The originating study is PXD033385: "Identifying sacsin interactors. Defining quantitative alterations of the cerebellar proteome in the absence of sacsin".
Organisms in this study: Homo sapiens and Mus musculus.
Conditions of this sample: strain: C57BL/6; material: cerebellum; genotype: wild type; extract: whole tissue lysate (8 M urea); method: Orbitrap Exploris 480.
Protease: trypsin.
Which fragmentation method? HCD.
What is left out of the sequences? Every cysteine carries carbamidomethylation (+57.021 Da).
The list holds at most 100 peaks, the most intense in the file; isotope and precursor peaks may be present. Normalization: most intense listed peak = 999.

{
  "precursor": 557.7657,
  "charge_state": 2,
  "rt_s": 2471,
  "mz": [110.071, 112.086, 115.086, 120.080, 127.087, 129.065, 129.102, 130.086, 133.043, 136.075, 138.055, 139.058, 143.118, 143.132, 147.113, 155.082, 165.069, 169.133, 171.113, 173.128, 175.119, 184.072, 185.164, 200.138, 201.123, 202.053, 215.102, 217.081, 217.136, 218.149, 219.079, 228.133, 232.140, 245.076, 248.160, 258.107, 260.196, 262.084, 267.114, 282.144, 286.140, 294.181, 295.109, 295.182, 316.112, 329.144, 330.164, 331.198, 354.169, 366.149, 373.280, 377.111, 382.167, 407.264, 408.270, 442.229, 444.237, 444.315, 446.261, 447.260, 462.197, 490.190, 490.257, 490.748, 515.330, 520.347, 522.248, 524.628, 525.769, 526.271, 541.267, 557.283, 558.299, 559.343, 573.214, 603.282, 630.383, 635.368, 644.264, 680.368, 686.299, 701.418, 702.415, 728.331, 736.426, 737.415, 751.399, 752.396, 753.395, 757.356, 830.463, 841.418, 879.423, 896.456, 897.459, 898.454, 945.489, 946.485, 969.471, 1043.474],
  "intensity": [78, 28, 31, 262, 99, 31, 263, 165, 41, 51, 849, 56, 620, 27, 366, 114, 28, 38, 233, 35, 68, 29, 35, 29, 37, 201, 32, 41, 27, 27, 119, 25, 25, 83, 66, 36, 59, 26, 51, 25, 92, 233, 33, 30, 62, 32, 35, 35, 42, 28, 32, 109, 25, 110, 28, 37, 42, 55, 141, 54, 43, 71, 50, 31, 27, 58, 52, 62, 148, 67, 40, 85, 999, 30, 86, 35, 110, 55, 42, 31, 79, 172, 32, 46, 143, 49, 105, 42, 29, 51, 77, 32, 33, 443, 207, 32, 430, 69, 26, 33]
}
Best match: AM[+15.9949]CTDILFK
Estimated probability: 0.99
Lower-ranked matches: -
Chemical formula: C48H79N11O15S2; Explained intensity: 33%; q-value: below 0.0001; Order not shown by the fragments: none
Peak labels:
ion	m/z
imm F	120.080
y1-18	129.102
y1-17	130.086
imm C(cam)	133.043
y1	147.113
b2-64	155.082
b2	219.079
y2	294.181
y2 isotope	295.182
internal TDI	330.164
internal CTD	377.111
y3	407.264
y3 isotope	408.270
y4	520.347
y8^2+	522.248
precursor-64^2+	525.769
precursor-64^2+ isotope	526.271
y5	635.368
b6-64	644.264
y6	736.426
b7-64	757.356
y7-17	879.423
y7	896.456
y7 isotope	897.459
y7 2nd isotope	898.454
y8	1043.474
Apparently also in the isolation window: AVDEAADALLK/2 at m/z 558.30, with b2 171.113, y2 260.196, b3 286.140, y3 373.280, y4 444.315, y5 559.343, y6 630.383, y7 701.418, y8 830.463, y9 945.489